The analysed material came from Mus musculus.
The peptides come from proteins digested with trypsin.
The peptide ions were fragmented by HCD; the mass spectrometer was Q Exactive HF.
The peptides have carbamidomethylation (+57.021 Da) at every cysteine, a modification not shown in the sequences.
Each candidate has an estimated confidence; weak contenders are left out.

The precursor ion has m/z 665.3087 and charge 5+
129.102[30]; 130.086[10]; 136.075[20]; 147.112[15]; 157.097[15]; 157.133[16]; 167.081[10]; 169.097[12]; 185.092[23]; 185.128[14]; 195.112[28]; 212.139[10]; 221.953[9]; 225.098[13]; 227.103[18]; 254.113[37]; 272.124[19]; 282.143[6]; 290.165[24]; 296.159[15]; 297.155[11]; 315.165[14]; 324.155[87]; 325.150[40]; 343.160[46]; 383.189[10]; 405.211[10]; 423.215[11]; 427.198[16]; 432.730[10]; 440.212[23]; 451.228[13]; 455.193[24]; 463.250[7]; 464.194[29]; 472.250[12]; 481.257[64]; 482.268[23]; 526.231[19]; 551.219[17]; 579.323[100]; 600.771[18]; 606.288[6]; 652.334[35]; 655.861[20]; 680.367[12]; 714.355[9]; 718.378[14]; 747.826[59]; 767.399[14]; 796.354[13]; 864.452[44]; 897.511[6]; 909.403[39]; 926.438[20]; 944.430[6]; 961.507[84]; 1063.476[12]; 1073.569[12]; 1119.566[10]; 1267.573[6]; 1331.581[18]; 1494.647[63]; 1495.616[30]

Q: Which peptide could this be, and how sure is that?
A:
1. YYHSPTNTVHMYPPEMAPSSAPPSTPPTHK | confident

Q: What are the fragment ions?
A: 129.102 is y1-H2O, 130.086 is y1-NH3, 136.075 is Y immonium, 147.112 is y1, 157.097 is int. SP-CO, 167.081 is int. SP-H2O, 169.097 is int. AP, 185.092 is int. SP, 195.112 is int. PP, 225.098 is int. HS, 227.103 is int. PE, 254.113 is int. PSS-H2O, 272.124 is int. PSS, 282.143 is int. PPS, 290.165 is y5++, 296.159 is int. TPP, 297.155 is int. NTV-H2O, 315.165 is int. NTV, 324.155 is int. PPE, 343.160 is int. APSS, 383.189 is int. PPST, 432.730 is y8++, 440.212 is int. PSSAP, 455.193 is int. PPEM, 464.194 is b3, 472.250 is y9-H2O++, 481.257 is y9++, 482.268 is y4, 526.231 is int. PPEMA, 551.219 is b4, 579.323 is y5, 600.771 is b10++, 652.334 is y13++, 680.367 is y6, 747.826 is b12++, 767.399 is y7, 796.354 is b13++, 864.452 is y8, 909.403 is b15++, 961.507 is y9, 1063.476 is b9, 1119.566 is y11, 1331.581 is b11, 1494.647 is b12